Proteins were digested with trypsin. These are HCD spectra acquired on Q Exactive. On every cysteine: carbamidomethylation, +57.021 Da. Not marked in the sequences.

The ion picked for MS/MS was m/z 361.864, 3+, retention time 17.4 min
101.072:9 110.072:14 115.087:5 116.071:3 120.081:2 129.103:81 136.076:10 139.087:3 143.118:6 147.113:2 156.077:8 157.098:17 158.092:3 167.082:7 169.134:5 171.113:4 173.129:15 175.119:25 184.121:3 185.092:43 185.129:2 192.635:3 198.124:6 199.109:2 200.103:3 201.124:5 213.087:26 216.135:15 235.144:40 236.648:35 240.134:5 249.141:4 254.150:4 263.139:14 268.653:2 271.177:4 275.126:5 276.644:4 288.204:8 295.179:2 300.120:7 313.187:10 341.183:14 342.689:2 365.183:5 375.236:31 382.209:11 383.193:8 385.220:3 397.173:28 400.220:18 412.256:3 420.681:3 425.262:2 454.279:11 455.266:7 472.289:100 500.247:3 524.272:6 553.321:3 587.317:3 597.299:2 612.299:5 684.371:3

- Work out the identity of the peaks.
  175.119 y1 +R, 288.204 y2 +I, 375.236 y3 +S, 472.289 y4 +P, 236.648 y4²⁺, 587.317 y5 +D, 684.371 y6 +P, 342.689 y6²⁺, 216.135 b2 +SK, 313.187 b3 +P, 157.098 b3²⁺, 400.220 b4 +S, 249.141 b5²⁺ +P, 612.299 b6 +D, 158.092 y1-NH3, 271.177 y2-NH3, 454.279 y4-H2O, 455.266 y4-NH3, 198.124 b2-H2O, 199.109 b2-NH3, 295.179 b3-H2O, 382.209 b4-H2O, 383.193 b4-NH3, 240.134 b5-H2O²⁺, 167.082 internal PS-H2O, 173.129 internal SI-CO, 185.092 internal PS, 201.124 internal SI, 213.087 internal PD, 300.120 internal SPD, 397.173 internal PSPD

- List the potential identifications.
  SKPSPDPSIR (prob. 99%)

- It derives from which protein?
  SPX domain-containing protein (AXG93_3817s1180, A0A176W241), residues 499 to 508.

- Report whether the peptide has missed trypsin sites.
  Missed sites: 0.

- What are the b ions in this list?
  b2, b3, b4, b5 and b6.

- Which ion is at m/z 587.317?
  Identity of m/z 587.317: y5 - the last 5 residues (DPSIR), charge 1+.